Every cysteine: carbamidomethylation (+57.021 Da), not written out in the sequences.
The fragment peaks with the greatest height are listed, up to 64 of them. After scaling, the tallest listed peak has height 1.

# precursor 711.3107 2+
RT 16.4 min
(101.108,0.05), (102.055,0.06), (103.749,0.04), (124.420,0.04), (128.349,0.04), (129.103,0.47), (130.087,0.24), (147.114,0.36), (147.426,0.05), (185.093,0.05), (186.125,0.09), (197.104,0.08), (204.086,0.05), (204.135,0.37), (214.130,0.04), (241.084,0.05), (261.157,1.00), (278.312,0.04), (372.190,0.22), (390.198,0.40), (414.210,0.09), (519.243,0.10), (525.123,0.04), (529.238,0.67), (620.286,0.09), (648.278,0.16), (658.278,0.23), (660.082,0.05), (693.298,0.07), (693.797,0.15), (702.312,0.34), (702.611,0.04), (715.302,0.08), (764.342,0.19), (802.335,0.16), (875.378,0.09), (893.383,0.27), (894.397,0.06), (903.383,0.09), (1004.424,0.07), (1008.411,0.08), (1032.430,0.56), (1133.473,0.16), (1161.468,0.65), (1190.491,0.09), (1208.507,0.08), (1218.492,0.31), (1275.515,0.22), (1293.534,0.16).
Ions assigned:
147.114  y1 +K
204.135  y2 +G
261.157  y3 +G
390.198  y4 +E
519.243  y5 +E
620.286  y6 +T
764.342  y8 +GS
893.383  y9 +E
1008.411  y10 +D
214.130  b2 +GR
414.210  b4 +AE
529.238  b5 +D
658.278  b6 +E
715.302  b7 +G
802.335  b8 +S
903.383  b9 +T
1032.430  b10 +E
1161.468  b11 +E
1218.492  b12 +G
1275.515  b13 +G
129.103  y1-18
130.087  y1-17
186.125  y2-18
372.190  y4-18
875.378  y9-18
1190.491  y12-18
197.104  b2-17
1004.424  a10
1133.473  a11
702.312  precursor-18^2+
101.108  K immonium
102.055  E immonium
Best candidate: GRAEDEGSTEEGGK (secure, 99%)
Chemical formula: C54H88N18O27
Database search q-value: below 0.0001
Organism: Mus musculus

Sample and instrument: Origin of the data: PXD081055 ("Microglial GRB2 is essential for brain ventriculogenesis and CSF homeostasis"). The sample under study is from Mus musculus. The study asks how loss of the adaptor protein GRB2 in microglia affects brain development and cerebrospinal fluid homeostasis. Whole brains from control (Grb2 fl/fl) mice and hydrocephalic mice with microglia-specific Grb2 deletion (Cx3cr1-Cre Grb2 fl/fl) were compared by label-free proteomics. Conditions of this sample: material: whole brain; genotype: wild type (Grb2 fl/fl control). The digestion used trypsin. The fragmentation method was HCD, and the measurements were made on Q Exactive Plus.